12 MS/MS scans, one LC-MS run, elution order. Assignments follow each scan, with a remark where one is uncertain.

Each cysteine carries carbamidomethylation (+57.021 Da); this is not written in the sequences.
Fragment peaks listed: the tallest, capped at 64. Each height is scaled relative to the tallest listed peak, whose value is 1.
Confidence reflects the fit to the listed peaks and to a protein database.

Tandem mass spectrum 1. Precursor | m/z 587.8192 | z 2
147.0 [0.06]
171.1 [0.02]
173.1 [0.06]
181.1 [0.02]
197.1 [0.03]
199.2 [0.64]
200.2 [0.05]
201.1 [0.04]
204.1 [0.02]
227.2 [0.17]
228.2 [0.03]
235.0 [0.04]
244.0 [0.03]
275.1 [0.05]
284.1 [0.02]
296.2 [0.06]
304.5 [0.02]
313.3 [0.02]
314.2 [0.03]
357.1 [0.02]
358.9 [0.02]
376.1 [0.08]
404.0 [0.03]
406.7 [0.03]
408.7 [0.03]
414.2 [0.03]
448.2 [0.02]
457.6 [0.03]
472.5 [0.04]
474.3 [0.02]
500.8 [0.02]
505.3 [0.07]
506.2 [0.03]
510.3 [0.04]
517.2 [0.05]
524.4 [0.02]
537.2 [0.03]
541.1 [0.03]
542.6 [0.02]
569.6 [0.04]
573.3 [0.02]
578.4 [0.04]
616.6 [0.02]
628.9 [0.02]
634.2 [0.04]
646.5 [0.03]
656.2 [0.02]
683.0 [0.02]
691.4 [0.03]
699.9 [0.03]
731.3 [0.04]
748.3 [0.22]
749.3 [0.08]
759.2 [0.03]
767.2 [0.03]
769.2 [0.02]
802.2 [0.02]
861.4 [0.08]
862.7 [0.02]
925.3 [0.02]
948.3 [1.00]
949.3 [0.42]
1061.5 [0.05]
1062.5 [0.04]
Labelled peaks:
* 147.0 = y1+
* 275.1 = y2+
* 376.1 = y3+
* 505.3 = y4+
* 634.2 = y5+
* 748.3 = y6+
* 861.4 = y7+
* 948.3 = y8+
* 1061.5 = y9+
* 227.2 = b2+
* 314.2 = b3+
* 731.3 = y6-NH3+
* 296.2 = b3-H2O+
* 199.2 = a2+
* 506.2 = y4+ isotope
* 749.3 = y6+ isotope
* 949.3 = y8+ isotope
* 1062.5 = y9+ isotope
Best hit: IISINEETQK
Est. probability: 99%

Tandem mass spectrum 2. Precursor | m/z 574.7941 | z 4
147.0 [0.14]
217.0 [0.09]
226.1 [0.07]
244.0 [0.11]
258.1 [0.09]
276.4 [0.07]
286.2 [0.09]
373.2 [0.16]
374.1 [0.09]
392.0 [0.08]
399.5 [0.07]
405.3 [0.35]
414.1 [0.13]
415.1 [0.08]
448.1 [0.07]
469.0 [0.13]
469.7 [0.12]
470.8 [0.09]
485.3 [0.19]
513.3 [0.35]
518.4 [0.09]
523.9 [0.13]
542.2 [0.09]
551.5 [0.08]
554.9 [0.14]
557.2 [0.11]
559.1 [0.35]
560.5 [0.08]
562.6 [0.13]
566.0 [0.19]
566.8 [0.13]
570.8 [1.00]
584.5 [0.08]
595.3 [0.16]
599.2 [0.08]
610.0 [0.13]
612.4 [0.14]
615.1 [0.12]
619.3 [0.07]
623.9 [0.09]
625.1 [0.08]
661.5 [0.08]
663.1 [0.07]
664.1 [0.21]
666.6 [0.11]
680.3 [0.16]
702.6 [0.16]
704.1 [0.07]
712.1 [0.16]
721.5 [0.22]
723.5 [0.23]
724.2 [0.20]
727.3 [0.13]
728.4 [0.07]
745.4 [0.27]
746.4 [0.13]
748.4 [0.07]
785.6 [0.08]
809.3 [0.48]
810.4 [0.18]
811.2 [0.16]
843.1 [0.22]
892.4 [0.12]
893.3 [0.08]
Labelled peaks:
* 147.0 = y1+
* 809.3 = y7+
* 405.3 = y7++
* 599.2 = y10++
* 664.1 = y11++
* 721.5 = y12++
* 785.6 = y13++
* 843.1 = y14++
* 892.4 = y15++
* 661.5 = y17+++
* 414.1 = b4+
* 513.3 = b5+
* 612.4 = b6+
* 727.3 = b7+
* 623.9 = b11++
* 680.3 = b12++
* 258.1 = y2-H2O+
* 595.3 = b6-NH3+ or y15+++
* 728.4 = b7+ isotope
* 810.4 = y7+ isotope
Best hit: KGEVVVDKDEFIKPGMTM(ox)EK
Est. probability: 75%
Runners-up: KGEVVVDKDEFIKPGM(ox)TMEK 25%
Too few site-determining ions to place the modification firmly.

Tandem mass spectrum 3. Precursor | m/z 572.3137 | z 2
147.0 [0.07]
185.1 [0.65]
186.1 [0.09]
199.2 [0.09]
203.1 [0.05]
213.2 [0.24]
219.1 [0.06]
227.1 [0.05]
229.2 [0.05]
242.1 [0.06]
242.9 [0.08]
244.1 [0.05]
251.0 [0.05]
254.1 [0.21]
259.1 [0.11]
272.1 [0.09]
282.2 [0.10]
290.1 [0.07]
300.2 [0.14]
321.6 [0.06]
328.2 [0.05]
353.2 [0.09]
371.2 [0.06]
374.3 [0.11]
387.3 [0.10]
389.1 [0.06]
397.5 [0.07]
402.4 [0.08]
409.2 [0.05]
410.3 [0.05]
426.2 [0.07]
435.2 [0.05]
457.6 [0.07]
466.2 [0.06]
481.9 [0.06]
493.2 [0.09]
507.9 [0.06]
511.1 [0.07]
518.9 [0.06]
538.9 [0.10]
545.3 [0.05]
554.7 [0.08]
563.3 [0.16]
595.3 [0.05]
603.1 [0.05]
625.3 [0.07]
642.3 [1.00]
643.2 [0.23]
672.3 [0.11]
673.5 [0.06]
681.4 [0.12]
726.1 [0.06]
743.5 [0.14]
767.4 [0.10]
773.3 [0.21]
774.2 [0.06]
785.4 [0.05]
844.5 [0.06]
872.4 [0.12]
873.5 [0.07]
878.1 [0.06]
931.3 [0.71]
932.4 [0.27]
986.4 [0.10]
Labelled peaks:
* 147.0 = y1+
* 374.3 = y4+
* 545.3 = y6+
* 642.3 = y7+
* 773.3 = y8+
* 387.3 = y8++
* 844.5 = y9+
* 931.3 = y10+
* 466.2 = y10++
* 213.2 = b2+
* 300.2 = b3+
* 371.2 = b4+
* 242.1 = y2-H2O+
* 625.3 = y7-NH3+
* 282.2 = b3-H2O+
* 353.2 = b4-H2O+
* 185.1 = a2+
* 272.1 = a3+
* 563.3 = parent-H2O++
* 643.2 = y7+ isotope
* 774.2 = y8+ isotope
* 932.4 = y10+ isotope
Best hit: VLSAMPGNGGLK
Est. probability: 99%

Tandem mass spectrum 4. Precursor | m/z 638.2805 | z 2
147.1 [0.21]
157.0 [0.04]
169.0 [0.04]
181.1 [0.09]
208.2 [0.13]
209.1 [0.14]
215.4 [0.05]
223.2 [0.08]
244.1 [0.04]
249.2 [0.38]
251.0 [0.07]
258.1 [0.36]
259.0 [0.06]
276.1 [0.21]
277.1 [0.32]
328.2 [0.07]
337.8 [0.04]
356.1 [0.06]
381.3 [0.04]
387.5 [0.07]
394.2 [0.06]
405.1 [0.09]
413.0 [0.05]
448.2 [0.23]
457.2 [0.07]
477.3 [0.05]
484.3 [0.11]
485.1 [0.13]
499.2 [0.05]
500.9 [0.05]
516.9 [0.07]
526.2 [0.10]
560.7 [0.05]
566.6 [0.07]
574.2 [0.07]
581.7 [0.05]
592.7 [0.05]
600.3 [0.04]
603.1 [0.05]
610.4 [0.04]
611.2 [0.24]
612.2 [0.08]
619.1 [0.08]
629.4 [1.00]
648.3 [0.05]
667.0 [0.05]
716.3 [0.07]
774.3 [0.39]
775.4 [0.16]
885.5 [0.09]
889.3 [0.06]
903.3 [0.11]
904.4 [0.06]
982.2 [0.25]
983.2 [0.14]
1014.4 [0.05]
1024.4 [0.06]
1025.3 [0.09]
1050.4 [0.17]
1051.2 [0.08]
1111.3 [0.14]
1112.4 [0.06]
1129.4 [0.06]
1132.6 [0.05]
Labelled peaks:
* 147.1 = y1+
* 276.1 = y2+
* 448.2 = y4+
* 611.2 = y5+
* 774.3 = y6+
* 903.3 = y7+
* 1050.4 = y8+
* 574.2 = y9++
* 1129.4 = b9+
* 258.1 = y2-H2O+
* 208.2 = b2-H2O+
* 209.1 = b2-NH3+
* 356.1 = b3-NH3+
* 484.3 = b4-H2O+
* 485.1 = b4-NH3+
* 648.3 = b5-NH3+
* 629.4 = parent-H2O++
* 612.2 = y5+ isotope
* 775.4 = y6+ isotope
* 904.4 = y7+ isotope
* 1051.2 = y8+ isotope
Best hit: QPFEYYGDEK
Est. probability: 99%

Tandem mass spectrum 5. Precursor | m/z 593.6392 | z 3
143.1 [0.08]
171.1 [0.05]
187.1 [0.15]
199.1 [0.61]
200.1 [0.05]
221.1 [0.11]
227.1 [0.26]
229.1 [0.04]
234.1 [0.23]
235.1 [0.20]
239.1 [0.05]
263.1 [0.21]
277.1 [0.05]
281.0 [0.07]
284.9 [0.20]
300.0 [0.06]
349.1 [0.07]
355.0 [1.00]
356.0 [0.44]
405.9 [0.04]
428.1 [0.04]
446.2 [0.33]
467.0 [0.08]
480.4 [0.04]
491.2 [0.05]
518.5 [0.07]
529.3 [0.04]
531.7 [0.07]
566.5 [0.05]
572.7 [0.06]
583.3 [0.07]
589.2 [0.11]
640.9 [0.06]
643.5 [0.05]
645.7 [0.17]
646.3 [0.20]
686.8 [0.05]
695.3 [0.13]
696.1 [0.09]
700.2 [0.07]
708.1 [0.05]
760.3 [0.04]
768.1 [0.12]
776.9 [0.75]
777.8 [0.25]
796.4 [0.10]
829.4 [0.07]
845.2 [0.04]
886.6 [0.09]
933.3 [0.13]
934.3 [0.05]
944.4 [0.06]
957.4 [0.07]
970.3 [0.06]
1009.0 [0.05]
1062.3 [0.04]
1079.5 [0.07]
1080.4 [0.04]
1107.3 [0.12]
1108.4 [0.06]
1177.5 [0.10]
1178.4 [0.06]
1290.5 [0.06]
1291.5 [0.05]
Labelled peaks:
* 234.1 = y2+
* 349.1 = y3+
* 446.2 = y4+
* 583.3 = y5+
* 796.4 = y7+
* 933.3 = y8+
* 1062.3 = y9+
* 531.7 = y9++
* 355.0 = y9+++
* 1177.5 = y10+
* 589.2 = y10++
* 1290.5 = y11+
* 646.3 = y11++
* 695.3 = y12++
* 776.9 = y13++
* 227.1 = b2+
* 428.1 = y4-H2O+
* 199.1 = a2+
* 934.3 = y8+ isotope
* 1178.4 = y10+ isotope
* 1291.5 = y11+ isotope
Best hit: LIYVLDEHNVHPDSK
Est. probability: 99%

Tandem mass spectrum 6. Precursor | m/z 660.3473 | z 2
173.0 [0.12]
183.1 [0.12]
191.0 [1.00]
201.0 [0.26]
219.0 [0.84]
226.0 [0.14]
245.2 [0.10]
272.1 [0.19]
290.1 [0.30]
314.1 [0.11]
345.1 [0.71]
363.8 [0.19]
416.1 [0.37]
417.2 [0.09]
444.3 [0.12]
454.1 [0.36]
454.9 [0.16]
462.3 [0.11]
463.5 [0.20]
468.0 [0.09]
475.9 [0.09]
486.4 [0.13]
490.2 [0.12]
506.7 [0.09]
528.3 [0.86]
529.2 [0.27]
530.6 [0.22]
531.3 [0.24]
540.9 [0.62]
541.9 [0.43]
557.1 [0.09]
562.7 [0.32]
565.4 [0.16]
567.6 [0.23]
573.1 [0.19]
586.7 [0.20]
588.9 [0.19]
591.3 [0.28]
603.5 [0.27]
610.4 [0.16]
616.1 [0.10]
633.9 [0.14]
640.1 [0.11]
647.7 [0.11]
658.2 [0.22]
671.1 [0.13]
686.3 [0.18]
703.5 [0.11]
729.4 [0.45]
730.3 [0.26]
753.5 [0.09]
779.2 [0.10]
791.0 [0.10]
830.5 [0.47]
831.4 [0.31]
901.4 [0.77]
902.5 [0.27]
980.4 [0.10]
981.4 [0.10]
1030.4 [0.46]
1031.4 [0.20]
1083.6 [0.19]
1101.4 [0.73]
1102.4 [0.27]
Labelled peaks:
* 345.1 = y3+
* 416.1 = y4+
* 658.2 = y6+
* 729.4 = y7+
* 830.5 = y8+
* 901.4 = y9+
* 1030.4 = y10+
* 1101.4 = y11+
* 219.0 = b2+
* 290.1 = b3+
* 490.2 = b5+
* 591.3 = b6+
* 201.0 = b2-H2O+
* 272.1 = b3-H2O+
* 573.1 = b6-H2O+
* 191.0 = a2+
* 462.3 = a5+
* 417.2 = y4+ isotope
* 730.3 = y7+ isotope
* 831.4 = y8+ isotope
* 902.5 = y9+ isotope
* 1031.4 = y10+ isotope
* 1102.4 = y11+ isotope
Best hit: AFAEATAELAPTK
Est. probability: 99%

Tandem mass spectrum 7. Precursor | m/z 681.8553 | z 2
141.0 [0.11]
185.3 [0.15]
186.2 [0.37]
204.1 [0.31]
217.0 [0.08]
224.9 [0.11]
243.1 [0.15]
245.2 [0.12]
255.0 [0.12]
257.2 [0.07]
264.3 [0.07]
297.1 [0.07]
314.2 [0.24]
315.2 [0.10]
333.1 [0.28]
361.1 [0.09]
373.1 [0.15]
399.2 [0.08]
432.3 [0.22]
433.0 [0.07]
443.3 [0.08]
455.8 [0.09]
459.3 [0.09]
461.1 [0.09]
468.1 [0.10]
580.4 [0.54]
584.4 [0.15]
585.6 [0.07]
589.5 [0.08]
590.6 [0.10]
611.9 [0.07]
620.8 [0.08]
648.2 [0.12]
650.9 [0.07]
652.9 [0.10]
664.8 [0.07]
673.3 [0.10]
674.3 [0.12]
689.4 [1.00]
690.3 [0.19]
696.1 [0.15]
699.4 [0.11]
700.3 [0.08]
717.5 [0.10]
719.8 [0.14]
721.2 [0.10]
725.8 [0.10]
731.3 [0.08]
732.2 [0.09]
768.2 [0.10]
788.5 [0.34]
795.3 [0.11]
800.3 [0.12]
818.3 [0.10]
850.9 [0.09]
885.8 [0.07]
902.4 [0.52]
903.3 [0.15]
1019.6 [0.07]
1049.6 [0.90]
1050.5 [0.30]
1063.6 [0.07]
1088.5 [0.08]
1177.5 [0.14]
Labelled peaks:
* 204.1 = y2+
* 333.1 = y3+
* 432.3 = y4+
* 902.4 = y9+
* 1049.6 = y10+
* 1177.5 = y11+
* 589.5 = y11++
* 314.2 = b3+
* 461.1 = b4+
* 818.3 = b8+
* 699.4 = y7-NH3+
* 580.4 = y11-H2O++
* 297.1 = b3-NH3+
* 443.3 = b4-H2O+
* 800.3 = b8-H2O+
* 186.2 = b2+ or y2-H2O+
* 903.3 = y9+ isotope
* 1050.5 = y10+ isotope
Best hit: ANQFSVGNIVEGK
Est. probability: 99%

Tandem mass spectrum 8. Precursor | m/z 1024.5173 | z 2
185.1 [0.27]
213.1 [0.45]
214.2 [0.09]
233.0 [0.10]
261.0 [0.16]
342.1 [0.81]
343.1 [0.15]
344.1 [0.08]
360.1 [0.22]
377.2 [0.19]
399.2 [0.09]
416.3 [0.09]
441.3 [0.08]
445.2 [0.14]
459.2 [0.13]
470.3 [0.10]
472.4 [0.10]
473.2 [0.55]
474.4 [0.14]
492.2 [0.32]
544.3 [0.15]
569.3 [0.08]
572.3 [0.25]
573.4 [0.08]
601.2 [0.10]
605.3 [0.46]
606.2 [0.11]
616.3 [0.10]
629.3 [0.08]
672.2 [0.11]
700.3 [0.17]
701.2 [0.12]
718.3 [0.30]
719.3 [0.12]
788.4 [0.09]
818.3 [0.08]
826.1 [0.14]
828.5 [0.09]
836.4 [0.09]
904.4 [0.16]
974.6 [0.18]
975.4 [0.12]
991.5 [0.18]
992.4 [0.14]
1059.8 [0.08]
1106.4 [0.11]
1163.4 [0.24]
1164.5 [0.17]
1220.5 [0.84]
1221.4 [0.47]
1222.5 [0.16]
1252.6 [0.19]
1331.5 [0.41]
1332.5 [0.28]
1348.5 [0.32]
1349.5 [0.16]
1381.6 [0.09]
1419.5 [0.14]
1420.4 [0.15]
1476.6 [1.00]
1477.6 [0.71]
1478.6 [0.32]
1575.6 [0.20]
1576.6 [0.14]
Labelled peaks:
* 377.2 = y3+
* 492.2 = y4+
* 605.3 = y5+
* 718.3 = y6+
* 904.4 = y8+
* 991.5 = y9+
* 1106.4 = y10+
* 1163.4 = y11+
* 1220.5 = y12+
* 1348.5 = y13+
* 1419.5 = y14+
* 1476.6 = y15+
* 1575.6 = y16+
* 788.4 = y16++
* 213.1 = b2+
* 342.1 = b3+
* 473.2 = b4+
* 572.3 = b5+
* 629.3 = b6+
* 700.3 = b7+
* 828.5 = b8+
* 360.1 = y3-NH3+
* 185.1 = a2+
* 445.2 = a4+
* 544.3 = a5+
* 601.2 = a6+
* 672.2 = a7+
* 474.4 = b4+ isotope
* 573.4 = b5+ isotope
* 606.2 = y5+ isotope
* 719.3 = y6+ isotope
* 992.4 = y9+ isotope
* 1164.5 = y11+ isotope
* 1221.4 = y12+ isotope
* 1349.5 = y13+ isotope
* 1420.4 = y14+ isotope
* 1477.6 = y15+ isotope
* 1576.6 = y16+ isotope
Best hit: LVEMVGAQGGDSSVILDTEK
Est. probability: 99%

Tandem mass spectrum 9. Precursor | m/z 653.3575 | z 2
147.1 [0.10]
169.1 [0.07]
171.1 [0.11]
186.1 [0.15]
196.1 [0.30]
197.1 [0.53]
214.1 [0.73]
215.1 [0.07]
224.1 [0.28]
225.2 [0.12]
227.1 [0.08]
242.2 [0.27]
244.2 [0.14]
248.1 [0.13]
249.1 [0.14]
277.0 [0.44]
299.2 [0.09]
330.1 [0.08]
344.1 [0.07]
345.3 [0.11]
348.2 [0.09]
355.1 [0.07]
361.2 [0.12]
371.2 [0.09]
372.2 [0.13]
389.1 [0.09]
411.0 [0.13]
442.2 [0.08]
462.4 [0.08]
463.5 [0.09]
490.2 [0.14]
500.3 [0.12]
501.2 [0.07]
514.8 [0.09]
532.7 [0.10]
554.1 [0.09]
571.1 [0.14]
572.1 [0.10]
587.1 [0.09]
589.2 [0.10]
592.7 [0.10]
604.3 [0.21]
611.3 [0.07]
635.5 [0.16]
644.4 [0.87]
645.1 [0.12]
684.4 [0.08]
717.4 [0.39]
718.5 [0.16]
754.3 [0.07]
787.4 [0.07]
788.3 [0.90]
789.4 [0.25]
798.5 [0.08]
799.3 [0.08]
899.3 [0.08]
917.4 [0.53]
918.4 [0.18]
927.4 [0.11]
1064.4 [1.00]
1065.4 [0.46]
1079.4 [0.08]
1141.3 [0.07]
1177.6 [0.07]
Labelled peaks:
* 147.1 = y1+
* 248.1 = y2+
* 490.2 = y4+
* 604.3 = y5+
* 717.4 = y6+
* 788.3 = y7+
* 917.4 = y8+
* 1064.4 = y9+
* 532.7 = y9++
* 1177.6 = y10+
* 242.2 = b2+
* 389.1 = b3+
* 589.2 = b5+
* 344.1 = y3-NH3+
* 899.3 = y8-H2O+
* 224.1 = b2-H2O+
* 371.2 = b3-H2O+
* 372.2 = b3-NH3+
* 500.3 = b4-H2O+
* 684.4 = b6-H2O+
* 798.5 = b7-H2O+
* 927.4 = b8-H2O+
* 214.1 = a2+
* 361.2 = y3+ or a3+
* 644.4 = parent-H2O++
* 718.5 = y6+ isotope
* 789.4 = y7+ isotope
* 918.4 = y8+ isotope
* 1065.4 = y9+ isotope
Best hit: QIFEAINELTK
Est. probability: 99%

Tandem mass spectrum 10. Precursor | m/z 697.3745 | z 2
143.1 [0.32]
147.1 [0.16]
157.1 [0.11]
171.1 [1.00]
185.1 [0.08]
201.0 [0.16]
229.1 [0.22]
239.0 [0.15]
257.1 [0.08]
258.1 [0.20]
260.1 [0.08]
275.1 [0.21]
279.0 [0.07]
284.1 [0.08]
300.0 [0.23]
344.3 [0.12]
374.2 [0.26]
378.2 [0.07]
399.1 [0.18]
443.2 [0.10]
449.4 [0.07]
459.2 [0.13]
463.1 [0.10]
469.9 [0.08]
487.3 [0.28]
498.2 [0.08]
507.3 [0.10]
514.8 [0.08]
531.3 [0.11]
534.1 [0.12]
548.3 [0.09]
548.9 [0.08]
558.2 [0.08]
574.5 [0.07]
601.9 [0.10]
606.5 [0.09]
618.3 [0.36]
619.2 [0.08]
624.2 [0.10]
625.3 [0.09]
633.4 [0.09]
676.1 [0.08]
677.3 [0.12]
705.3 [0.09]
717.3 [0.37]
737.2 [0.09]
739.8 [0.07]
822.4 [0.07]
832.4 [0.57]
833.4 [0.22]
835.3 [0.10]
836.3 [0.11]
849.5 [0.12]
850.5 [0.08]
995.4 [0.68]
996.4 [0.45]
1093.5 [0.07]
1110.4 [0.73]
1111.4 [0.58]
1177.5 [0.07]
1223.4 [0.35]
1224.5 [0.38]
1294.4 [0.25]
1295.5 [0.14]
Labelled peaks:
* 147.1 = y1+
* 275.1 = y2+
* 374.2 = y3+
* 487.3 = y4+
* 618.3 = y5+
* 717.3 = y6+
* 832.4 = y7+
* 995.4 = y8+
* 498.2 = y8++
* 1110.4 = y9+
* 1223.4 = y10+
* 171.1 = b2+
* 284.1 = b3+
* 399.1 = b4+
* 677.3 = b6+
* 257.1 = y2-H2O+
* 258.1 = y2-NH3+
* 1093.5 = y9-NH3+
* 143.1 = a2+
* 619.2 = y5+ isotope
* 833.4 = y7+ isotope
* 996.4 = y8+ isotope
* 1111.4 = y9+ isotope
Best hit: VALDYDVMLVQK
Est. probability: 99%

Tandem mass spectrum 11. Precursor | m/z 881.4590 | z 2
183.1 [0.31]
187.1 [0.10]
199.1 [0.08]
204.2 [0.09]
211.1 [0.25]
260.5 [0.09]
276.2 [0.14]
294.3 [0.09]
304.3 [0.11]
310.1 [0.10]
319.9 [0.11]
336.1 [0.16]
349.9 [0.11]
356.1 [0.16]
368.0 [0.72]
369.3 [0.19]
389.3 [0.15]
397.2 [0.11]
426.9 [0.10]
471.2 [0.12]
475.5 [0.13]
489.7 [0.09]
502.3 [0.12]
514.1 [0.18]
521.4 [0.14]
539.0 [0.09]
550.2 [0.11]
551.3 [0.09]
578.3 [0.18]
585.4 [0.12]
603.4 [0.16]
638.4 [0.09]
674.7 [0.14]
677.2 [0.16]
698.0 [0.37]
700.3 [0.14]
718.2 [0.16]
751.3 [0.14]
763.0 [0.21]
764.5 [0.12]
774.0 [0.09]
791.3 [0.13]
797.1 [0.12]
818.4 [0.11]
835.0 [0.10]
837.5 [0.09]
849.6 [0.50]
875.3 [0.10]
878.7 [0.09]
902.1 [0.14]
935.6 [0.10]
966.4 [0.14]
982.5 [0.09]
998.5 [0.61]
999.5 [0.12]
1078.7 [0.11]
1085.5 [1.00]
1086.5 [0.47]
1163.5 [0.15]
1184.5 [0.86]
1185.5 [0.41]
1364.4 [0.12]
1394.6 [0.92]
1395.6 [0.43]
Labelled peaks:
* 204.2 = y2+
* 998.5 = y9+
* 1085.5 = y10+
* 1184.5 = y11+
* 1394.6 = y13+
* 698.0 = y13++
* 368.0 = b3+
* 578.3 = b5+
* 677.2 = b6+
* 349.9 = b3-H2O+
* 550.2 = a5+
* 999.5 = y9+ isotope
* 1086.5 = y10+ isotope
* 1185.5 = y11+ isotope
* 1395.6 = y13+ isotope
Best hit: YGM(ox)PIVSPNLEDLLGK
Est. probability: 90%

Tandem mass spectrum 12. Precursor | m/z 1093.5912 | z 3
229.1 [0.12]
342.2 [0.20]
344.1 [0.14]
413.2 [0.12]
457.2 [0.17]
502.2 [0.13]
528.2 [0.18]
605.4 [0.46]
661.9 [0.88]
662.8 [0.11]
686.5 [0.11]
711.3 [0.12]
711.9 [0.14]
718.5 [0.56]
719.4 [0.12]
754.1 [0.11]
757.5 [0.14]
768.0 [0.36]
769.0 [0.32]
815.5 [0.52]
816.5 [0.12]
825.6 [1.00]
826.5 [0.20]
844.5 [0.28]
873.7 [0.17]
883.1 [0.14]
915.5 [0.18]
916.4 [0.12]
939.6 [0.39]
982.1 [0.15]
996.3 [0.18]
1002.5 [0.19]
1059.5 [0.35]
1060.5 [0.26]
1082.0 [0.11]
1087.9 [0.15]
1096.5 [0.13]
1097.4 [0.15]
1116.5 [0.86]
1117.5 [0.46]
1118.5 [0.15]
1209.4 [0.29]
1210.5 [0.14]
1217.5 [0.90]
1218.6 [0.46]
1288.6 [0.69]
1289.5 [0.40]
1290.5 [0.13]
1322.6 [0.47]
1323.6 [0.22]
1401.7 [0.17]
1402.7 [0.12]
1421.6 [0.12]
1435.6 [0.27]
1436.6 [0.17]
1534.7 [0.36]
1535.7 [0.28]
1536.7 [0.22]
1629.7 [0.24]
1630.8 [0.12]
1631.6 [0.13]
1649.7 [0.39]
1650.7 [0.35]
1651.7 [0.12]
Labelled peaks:
* 502.2 = y4+
* 686.5 = y6+
* 757.5 = y7+
* 844.5 = y8+
* 915.5 = y9+
* 1002.5 = y10+
* 1059.5 = y11+
* 1116.5 = y12+
* 1217.5 = y13+
* 1288.6 = y14+
* 1401.7 = y15+
* 1629.7 = y17+
* 815.5 = y17++
* 1096.5 = b9+
* 1209.4 = b10+
* 605.4 = b10++
* 1322.6 = b11+
* 661.9 = b11++
* 1435.6 = b12+
* 718.5 = b12++
* 768.0 = b13++
* 1649.7 = b14+
* 825.6 = b14++
* 873.7 = b15++
* 939.6 = b16++
* 996.3 = b17++
* 1082.0 = b19++
* 1534.7 = b13+ or y29++
* 916.4 = y9+ isotope
* 1060.5 = y11+ isotope
* 1117.5 = y12+ isotope
* 1210.5 = b10+ isotope
* 1218.6 = y13+ isotope
* 1289.5 = y14+ isotope
* 1323.6 = b11+ isotope
* 1402.7 = y15+ isotope
* 1436.6 = b12+ isotope
* 1630.8 = y17+ isotope
* 1650.7 = b14+ isotope
Best hit: LPQDVEERELLLVDPMLATGGSASAAIELLK
Est. probability: 99%

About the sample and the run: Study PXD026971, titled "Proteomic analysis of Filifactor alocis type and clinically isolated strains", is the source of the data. Sampled organism(s): Filifactor alocis. Experimental condition: material: cells; medium: fastidious anaerobe agar; time: 3 days; extract: tryptic digest (PreOmics iST). Protease used: trypsin. The spectra come from Orbitrap Fusion, and fragmentation was by HCD. Low-resolution MS/MS; allow 0.5 m/z on fragment masses.